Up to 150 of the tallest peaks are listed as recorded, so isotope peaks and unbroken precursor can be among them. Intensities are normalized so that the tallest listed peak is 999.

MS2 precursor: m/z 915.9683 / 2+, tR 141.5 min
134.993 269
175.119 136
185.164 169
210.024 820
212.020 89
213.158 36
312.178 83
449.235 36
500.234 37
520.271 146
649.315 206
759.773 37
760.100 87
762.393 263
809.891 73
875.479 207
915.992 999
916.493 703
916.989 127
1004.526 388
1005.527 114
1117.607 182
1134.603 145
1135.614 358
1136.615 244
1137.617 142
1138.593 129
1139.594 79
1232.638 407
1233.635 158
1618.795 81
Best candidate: VLGDDVDIEIIEAHHR
Confidence: probable
Alternatives: VLGDDVDIEILEAHHR (unlikely)
Mass alone cannot separate the I and L versions.
Modifications: none
Molecular formula: C79H127N23O27
Calculated monoisotopic mass: 1829.9272 Da
Matched intensity: 39%
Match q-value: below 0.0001
Species: Pseudomonas putida
Measured neutral mass: 1829.922 Da
Identified fragments for the first candidate: y1 = 175.119; a2 = 185.164; b2 = 213.158; y2 = 312.178; y3 = 449.235; b5 = 500.234; y4 = 520.271; y5 = 649.315; y6 = 762.393; y14 2+ = 809.891; y7 = 875.479; y8 = 1004.526; y8 isotope = 1005.527; y9 = 1117.607; y10 = 1232.638; y10 isotope = 1233.635; y14 = 1618.795

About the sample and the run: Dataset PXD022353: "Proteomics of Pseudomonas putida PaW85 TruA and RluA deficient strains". Sample: Pseudomonas putida KT2440. Sample conditions: strain: PaW85 (KT2440 isogenic); material: whole cells; genotype: rluA deletion; medium: M9 glucose + casamino acids; time: mid-log phase. The sample was digested using trypsin. The mass spectrometer was LTQ Orbitrap XL.